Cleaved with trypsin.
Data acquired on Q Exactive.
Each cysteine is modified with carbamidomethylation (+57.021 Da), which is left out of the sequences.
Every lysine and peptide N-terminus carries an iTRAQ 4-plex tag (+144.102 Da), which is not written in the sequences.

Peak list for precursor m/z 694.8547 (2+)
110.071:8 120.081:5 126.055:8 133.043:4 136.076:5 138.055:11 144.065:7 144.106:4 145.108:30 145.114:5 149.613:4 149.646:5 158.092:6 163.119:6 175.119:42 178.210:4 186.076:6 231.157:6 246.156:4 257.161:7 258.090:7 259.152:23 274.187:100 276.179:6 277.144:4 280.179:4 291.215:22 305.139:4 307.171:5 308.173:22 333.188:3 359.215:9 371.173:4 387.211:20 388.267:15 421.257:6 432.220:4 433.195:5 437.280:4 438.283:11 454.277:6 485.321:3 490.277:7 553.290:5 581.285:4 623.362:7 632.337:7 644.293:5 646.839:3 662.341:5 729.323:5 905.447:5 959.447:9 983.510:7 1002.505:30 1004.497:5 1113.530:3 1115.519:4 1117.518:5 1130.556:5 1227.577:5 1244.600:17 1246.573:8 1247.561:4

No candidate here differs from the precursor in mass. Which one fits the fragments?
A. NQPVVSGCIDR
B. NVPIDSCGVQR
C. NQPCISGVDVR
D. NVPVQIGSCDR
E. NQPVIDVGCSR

The answer is C.

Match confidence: 0.99
Ion assignments: y1 = 175.119, y2 = 274.187, y6 = 632.337, y8 = 905.447, y9 = 1002.505, y10 = 1130.556, b1 = 259.152, b2 = 387.211, b4 = 644.293, b9 = 1115.519, y1-NH3 = 158.092, y2-NH3 = 257.161, y10-NH3 = 1113.530, a1 = 231.157, a2 = 359.215, internal PC = 258.090, internal PCI = 371.173, immonium C(cam) = 133.043, intact tag = 145.108